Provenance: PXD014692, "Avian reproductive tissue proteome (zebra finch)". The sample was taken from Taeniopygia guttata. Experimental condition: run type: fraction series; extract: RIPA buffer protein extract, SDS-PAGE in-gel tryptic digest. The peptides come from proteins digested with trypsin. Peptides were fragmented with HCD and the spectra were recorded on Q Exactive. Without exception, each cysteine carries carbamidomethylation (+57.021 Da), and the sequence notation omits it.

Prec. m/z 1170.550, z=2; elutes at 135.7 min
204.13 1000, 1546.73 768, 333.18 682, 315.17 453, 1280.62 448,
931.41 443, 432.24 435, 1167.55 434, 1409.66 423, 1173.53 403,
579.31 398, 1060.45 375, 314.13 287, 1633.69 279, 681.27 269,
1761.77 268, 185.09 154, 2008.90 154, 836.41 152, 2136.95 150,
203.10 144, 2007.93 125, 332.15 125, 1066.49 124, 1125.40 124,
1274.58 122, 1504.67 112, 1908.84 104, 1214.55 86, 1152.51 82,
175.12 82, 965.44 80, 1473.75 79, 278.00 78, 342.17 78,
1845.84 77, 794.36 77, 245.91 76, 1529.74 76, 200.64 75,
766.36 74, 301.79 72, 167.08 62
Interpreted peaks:
* 204.13 = y2
* 1546.73 = y13
* 333.18 = y3
* 315.17 = y3-H2O
* 1280.62 = y11
* 931.41 = b8
* 432.24 = y4
* 1167.55 = y10
* 1409.66 = y12
* 1173.53 = b10
* 579.31 = y5
* 1060.45 = b9
* 314.13 = b3-H2O
* 1633.69 = b14
* 681.27 = b6
* 1761.77 = b15
* 185.09 = b2-H2O
* 2008.90 = y17
* 836.41 = y7
* 2136.95 = b18
* 203.10 = b2
* 2007.93 = b17
* 332.15 = b3
* 1066.49 = y9
* 1274.58 = b11
* 1504.67 = b13
* 1908.84 = b16
* 965.44 = y8
* 1845.84 = y16
* 794.36 = b7
Proposed peptide: TTEYGEIHELTTEEQFVEGK
How sure: 99%
Modified residues: none
Calculated monoisotopic mass: 2339.0805 Da
Share of listed intensity explained: 90%
Cleavages seen: 16 of 19
Order not shown by the fragments: G5-E6, G19-K20